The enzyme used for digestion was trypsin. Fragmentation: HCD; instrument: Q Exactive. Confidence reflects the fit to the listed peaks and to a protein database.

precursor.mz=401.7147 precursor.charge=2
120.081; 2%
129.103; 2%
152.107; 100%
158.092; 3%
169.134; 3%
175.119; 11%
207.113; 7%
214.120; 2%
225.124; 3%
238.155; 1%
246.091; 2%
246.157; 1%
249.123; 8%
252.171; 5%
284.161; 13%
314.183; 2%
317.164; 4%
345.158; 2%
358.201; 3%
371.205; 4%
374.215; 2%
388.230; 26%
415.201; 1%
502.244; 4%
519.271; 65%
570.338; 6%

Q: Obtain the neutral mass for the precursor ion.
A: Multiplying (m/z − 1.00728) by 2 gives a neutral mass of 801.415 Da.

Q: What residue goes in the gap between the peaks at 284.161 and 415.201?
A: That is a gap of 131.040, so it matches methionine (M) (residue mass 131.040).

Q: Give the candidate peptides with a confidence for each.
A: SK[Crotonyl]MGGVR
Chance of being right: 99%

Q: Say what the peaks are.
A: {"158.09": "y1-NH3", "175.12": "y1", "214.12": "internal GGV", "246.09": "internal MGG", "284.16": "b2", "314.18": "y3-NH3", "345.16": "internal MGGV", "358.20": "y6(2+)", "371.21": "y4-NH3", "388.23": "y4", "415.20": "b3", "502.24": "y5-NH3", "519.27": "y5"}

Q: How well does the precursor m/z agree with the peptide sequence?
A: Using the theoretical m/z of 401.7156, one obtains an error of -2.3 ppm.

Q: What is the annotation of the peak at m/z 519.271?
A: m/z: 519.271 | Ion: y5 | Description: the last 5 residues (MGGVR), charge 1+

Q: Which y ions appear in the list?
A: y1, y4, y5 and y6.